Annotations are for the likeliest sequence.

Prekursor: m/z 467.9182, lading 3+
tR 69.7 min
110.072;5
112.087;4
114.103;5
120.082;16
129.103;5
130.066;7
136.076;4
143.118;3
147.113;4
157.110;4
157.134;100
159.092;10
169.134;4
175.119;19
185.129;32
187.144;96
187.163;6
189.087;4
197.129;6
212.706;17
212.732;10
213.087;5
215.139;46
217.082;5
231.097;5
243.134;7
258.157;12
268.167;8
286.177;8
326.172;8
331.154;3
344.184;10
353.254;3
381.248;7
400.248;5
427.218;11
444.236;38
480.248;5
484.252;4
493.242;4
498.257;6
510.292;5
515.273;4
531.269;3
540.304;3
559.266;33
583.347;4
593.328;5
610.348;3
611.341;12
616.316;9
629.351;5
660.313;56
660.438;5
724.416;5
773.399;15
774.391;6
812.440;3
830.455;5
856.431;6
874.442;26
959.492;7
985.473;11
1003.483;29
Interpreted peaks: y1 = 175.119, y2 = 258.157, y3 = 444.236, y4 = 559.266, y5 = 660.313, y6 = 773.399, y7 = 874.442, y8 = 1003.483, b2 = 185.129, b3 = 286.177, b6 = 629.351, y1-H2O = 157.110, y7-H2O = 856.431, y8-H2O = 985.473, y8-H2O++ = 493.242, b3-H2O = 268.167, b4-H2O = 381.248, b5-H2O = 510.292, b6-H2O = 611.341, b7-H2O = 724.416, a2 = 157.134, internal LT-CO = 187.144, internal TD-CO = 189.087, internal LT-H2O = 197.129, internal ET-H2O = 213.087, internal LT = 215.139, internal TD = 217.082, internal ET = 231.097, internal LE = 243.134, internal TLE-H2O = 326.172, internal TLE = 344.184, immonium R-NH3 = 112.087, immonium W = 159.092
Call: ALTLETLTDWT[Dehydrated]R [fairly confident]
Intensity explained: 78%
Bonds covered: 10 of 11
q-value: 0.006
Protein's organism: Danio rerio
Neutral mass: 1400.733 Da
Order taken from the database: A1-L2

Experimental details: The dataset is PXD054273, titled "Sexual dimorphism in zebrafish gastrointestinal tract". The sample derives from Danio rerio. Experimental condition: material: gastrointestinal tract. Digested with trypsin. Fragmentation: HCD; instrument: Q Exactive HF.